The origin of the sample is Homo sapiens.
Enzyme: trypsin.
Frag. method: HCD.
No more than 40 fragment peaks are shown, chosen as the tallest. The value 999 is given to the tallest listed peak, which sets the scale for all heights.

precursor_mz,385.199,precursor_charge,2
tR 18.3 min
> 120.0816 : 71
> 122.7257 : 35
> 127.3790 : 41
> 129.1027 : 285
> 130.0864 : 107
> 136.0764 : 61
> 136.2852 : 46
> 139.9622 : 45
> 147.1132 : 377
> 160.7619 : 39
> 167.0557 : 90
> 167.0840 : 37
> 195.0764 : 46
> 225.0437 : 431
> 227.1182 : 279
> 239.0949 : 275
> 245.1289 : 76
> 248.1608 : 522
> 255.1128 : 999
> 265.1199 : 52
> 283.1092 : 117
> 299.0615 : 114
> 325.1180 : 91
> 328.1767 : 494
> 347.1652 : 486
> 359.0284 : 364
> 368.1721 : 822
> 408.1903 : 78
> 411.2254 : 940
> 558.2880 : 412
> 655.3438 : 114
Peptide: NPFYTK - high
PTMs: none
Formula: C37H52N8O10
Monoisotopic mass: 768.3806 Da
Bond coverage: 5 of 5
Protein match: Myotubularin (MTM1, Q13496)
Protein positions: 511-516
Protein's organism: Homo sapiens
Observed mass: 768.383 Da
Order not fixed by the main ion series: none
Ions assigned: y1 = 147.1132 | y2 = 248.1608 | y3 = 411.2254 | y4 = 558.2880 | y5 = 655.3438 | y5++ = 328.1767 | y1-H2O = 129.1027 | y1-NH3 = 130.0864 | b2-NH3 = 195.0764 | int(PFY) = 408.1903 | immonium F = 120.0816 | immonium Y = 136.0764